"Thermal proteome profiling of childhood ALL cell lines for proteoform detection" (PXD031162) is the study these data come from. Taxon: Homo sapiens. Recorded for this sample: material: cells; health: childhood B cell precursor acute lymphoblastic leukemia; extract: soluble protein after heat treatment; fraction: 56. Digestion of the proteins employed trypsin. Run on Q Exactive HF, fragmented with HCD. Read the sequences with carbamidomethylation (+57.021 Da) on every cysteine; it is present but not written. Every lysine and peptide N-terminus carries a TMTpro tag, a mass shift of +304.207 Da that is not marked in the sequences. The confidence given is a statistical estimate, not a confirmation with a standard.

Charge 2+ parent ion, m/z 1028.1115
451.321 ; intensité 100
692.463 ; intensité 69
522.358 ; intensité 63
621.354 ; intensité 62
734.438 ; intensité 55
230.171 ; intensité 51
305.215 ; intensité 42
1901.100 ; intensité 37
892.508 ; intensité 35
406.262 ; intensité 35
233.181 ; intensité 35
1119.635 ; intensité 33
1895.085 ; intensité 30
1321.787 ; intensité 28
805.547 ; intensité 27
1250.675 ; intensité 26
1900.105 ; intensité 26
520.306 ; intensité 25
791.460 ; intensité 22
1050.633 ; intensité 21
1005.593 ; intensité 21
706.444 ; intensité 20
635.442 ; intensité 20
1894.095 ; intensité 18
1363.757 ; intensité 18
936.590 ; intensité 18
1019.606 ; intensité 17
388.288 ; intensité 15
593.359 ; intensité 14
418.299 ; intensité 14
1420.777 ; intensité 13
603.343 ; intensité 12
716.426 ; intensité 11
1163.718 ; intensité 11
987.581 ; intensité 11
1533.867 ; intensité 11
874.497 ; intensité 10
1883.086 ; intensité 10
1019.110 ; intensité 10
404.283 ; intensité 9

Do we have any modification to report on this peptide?
Negative.

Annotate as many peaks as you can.
305.215 cleaved tag; 406.262 b1; 451.321 y1; 520.306 b2; 522.358 y2; 593.359 a3; 603.343 b3-H2O; 621.354 b3; 635.442 y3; 692.463 y4; 706.444 a4; 716.426 b4-H2O; 734.438 b4; 791.460 b5; 805.547 y5; 874.497 b6-H2O; 892.508 b6; 936.590 y6; 987.581 b7-H2O; 1005.593 b7; 1019.110 parent-H2O²⁺; 1019.606 parent-NH3²⁺; 1050.633 y7; 1119.635 b8; 1163.718 y8; 1250.675 b9; 1321.787 y10; 1363.757 b10; 1420.777 b11; 1533.867 b12

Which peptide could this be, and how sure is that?
TNTIGTLNMLGLAK 99%

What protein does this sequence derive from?
UDP-glucuronic acid decarboxylase 1 (UXS1, Q8NBZ7), residues 178 to 191.

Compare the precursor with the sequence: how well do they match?
The expected m/z is 1028.1100, making the error +1.4 ppm.